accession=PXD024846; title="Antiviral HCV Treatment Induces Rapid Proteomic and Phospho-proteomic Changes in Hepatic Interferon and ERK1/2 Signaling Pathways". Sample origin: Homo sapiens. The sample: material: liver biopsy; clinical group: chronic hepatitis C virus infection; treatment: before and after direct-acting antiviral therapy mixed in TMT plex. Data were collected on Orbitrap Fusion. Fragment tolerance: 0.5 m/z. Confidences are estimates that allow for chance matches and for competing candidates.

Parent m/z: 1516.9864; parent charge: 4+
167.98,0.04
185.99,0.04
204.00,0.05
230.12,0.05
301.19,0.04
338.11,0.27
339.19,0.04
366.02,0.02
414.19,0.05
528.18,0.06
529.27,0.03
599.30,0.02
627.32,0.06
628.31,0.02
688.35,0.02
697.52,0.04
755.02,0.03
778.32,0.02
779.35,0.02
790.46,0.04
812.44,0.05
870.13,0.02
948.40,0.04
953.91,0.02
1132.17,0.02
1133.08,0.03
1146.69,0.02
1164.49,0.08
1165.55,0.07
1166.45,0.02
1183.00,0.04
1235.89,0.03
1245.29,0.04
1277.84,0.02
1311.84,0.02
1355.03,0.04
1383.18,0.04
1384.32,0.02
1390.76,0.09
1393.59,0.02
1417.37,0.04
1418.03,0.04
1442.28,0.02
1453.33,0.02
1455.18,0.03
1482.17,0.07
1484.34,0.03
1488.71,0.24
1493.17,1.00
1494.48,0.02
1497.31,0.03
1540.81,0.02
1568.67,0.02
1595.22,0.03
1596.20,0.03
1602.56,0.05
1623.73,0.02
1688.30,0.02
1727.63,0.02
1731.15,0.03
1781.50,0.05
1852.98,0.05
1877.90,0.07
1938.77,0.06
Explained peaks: nothing assigned
Call: unknown